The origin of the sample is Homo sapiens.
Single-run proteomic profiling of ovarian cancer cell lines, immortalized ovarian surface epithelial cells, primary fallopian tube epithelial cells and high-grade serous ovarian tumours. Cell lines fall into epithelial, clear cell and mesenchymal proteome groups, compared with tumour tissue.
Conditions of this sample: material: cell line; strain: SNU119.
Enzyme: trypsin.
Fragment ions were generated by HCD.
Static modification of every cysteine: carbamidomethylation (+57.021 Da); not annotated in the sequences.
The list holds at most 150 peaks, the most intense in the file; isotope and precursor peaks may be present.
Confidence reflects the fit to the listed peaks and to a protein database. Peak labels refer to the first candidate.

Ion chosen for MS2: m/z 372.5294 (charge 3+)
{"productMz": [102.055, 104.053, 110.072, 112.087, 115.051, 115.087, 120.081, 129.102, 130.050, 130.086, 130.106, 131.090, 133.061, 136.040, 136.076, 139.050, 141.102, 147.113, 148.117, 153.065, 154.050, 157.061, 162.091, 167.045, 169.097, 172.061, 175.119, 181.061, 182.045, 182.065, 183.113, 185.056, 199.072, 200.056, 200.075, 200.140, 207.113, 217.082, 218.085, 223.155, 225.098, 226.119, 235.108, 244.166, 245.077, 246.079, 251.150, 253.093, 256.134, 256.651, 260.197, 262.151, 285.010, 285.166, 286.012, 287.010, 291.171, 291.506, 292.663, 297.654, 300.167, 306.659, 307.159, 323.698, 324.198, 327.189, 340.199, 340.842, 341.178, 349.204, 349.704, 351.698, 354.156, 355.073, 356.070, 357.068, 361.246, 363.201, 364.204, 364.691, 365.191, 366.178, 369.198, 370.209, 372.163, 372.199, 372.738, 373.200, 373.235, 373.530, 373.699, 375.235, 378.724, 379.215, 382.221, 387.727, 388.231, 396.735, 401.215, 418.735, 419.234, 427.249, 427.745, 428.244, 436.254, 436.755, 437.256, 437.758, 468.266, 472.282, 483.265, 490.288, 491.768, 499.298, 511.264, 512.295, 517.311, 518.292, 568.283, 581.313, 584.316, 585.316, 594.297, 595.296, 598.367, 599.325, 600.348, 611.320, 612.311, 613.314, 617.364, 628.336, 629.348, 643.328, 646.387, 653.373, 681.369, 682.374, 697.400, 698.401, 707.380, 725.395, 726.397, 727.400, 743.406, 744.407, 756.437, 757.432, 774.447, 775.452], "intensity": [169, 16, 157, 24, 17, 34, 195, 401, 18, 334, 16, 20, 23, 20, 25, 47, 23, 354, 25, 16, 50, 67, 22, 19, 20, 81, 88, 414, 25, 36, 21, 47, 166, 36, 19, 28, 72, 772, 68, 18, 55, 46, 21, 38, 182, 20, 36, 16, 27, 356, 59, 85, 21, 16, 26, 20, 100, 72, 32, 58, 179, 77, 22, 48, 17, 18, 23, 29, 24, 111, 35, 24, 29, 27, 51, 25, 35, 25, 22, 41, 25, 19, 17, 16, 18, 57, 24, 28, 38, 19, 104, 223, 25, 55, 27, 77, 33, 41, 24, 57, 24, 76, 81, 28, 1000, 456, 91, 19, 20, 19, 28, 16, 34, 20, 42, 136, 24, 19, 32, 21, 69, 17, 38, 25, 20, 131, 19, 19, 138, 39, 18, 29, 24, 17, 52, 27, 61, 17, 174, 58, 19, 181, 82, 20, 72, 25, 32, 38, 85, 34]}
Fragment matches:
y1: 147.113
y2: 260.197
y3: 361.246
y4: 490.288
y5: 646.387
y5(2+): 323.698
y6: 774.447
y6(2+): 387.727
y7(2+): 436.254
y7(3+): 291.171
b2: 245.077
y1-18: 129.102
y1-17: 130.086
y4-18: 472.282
y6-18: 756.437
y6-18(2+): 378.724
y6-17(2+): 379.215
y7-18(2+): 427.249
y7-17(2+): 427.745
y8-18(2+): 491.768
a2: 217.082
internal PQR: 382.221
internal EPQR: 511.264
internal PQRET: 612.311
internal PQRETL: 725.395
immonium E: 102.055
immonium R-17: 112.087
y1-18 isotope: 130.106
y1-17 isotope: 131.090
y1 isotope: 148.117
a2 isotope: 218.085
b2 isotope: 246.079
y7(3+) isotope: 291.506
y5(2+) isotope: 324.198
y6(2+) isotope: 388.231
y7-17(2+) isotope: 428.244
y7(2+) isotope: 436.755
y7(2+) 2nd isotope: 437.256
y7(2+) 3rd isotope: 437.758
internal PQRET isotope: 613.314
internal PQRETL isotope: 726.397
internal PQRETL 2nd isotope: 727.400
y6 isotope: 775.452
Interpretation: DEPQRETLK
ID confidence: 99%
Mods: none | Calculated monoisotopic mass: 1114.5619 Da | Share of listed intensity explained: 50% | Backbone bonds with an ion: 7 of 8 | Protein: CD9 antigen (CD9, P21926) | Location: 136-144 | Protein's organism: Homo sapiens | Neutral mass: 1114.566 Da